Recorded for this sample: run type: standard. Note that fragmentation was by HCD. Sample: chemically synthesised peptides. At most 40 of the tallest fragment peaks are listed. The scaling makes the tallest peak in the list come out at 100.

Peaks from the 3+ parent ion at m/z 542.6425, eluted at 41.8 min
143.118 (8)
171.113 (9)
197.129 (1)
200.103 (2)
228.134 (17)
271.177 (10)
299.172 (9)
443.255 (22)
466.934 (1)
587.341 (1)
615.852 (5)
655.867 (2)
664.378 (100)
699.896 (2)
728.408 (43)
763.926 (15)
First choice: VAGAPGGLGELLRPYR
Certainty: probable, 90%
PTMs: none
Chemical formula: C73H120N22O20
Bond coverage: 6 of 15
Observed mass: 1624.906 Da
Residues whose order the peaks leave open: G7-R16
Fragment annotation: 143.12 a2, 171.11 b2, 200.10 int(AGA), 228.13 b3, 271.18 a4, 299.17 b4, 466.93 y13+++, 587.34 y10++, 615.85 y11++, 655.87 y12-NH3++, 664.38 y12++, 699.90 y13++, 728.41 y14++, 763.93 y15++